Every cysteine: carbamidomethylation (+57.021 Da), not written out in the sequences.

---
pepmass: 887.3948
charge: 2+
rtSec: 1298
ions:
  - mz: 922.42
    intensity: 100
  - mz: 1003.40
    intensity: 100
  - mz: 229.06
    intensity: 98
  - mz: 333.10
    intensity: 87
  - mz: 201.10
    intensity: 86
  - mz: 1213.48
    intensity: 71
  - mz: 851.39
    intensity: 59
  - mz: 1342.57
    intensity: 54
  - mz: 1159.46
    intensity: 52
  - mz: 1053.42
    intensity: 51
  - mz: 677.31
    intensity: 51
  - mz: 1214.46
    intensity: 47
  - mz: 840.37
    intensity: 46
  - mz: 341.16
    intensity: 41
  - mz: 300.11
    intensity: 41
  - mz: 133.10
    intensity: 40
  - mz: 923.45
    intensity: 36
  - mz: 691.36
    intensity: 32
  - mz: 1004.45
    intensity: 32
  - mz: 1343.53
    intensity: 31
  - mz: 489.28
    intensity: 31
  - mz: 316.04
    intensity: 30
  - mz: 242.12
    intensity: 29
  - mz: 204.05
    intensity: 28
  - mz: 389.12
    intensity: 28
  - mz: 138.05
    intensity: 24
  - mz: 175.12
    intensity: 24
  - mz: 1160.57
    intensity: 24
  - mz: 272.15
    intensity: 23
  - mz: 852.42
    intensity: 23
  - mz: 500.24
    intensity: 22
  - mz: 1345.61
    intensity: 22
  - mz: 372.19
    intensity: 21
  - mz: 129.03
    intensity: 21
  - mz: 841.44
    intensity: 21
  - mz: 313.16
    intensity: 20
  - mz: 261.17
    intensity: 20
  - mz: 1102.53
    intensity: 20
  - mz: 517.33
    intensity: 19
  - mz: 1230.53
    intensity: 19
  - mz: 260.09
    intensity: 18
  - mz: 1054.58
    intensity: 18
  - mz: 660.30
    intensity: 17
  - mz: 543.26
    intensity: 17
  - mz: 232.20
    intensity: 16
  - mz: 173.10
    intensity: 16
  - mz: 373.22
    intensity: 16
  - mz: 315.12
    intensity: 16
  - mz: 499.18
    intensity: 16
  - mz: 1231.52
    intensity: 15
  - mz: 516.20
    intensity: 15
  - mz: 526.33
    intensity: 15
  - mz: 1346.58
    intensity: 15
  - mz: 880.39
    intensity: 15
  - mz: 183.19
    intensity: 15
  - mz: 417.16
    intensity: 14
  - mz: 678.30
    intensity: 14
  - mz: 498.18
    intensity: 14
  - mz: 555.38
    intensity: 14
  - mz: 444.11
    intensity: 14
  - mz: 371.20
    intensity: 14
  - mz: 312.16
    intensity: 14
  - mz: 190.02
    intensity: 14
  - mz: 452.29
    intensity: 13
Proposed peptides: {"VEAEDAGVYYCQQNK": "99%"}
PTMs: only the fixed ones; Molecular formula: C75H112N20O28S; Calculated monoisotopic mass: 1772.7676 Da; Precursor mass error: +4.2 ppm; Share of listed intensity explained: 44%; Backbone bonds with an ion: 12 of 14; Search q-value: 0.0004; Precursor neutral mass: 1772.775 Da
Fragment annotation: [(261.17, "y2"), (389.12, "y3"), (517.33, "y4"), (677.31, "y5"), (840.37, "y6"), (1003.40, "y7"), (1102.53, "y8"), (1159.46, "y9"), (1230.53, "y10"), (1345.61, "y11"), (229.06, "b2"), (300.11, "b3"), (129.03, "y1-H2O"), (371.20, "y3-H2O"), (372.19, "y3-NH3"), (499.18, "y4-H2O"), (500.24, "y4-NH3"), (660.30, "y5-NH3"), (201.10, "a2"), (272.15, "a3"), (516.20, "a5"), (678.30, "y5 isotope"), (841.44, "y6 isotope"), (1004.45, "y7 isotope"), (1160.57, "y9 isotope"), (1231.52, "y10 isotope"), (1346.58, "y11 isotope")]

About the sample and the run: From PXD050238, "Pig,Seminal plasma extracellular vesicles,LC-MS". Sample species: Sus scrofa domesticus. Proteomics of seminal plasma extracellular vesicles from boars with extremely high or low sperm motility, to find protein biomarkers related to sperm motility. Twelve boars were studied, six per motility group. Experimental condition: strain: Yorkshire; material: seminal plasma extracellular vesicles; extract: ultracentrifugation-isolated vesicles, urea lysis, FASP trypsin digest. enzyme=trypsin. The measurements used Orbitrap Fusion as the mass spectrometer and HCD for fragmentation. Fragment tolerance: 0.5 m/z.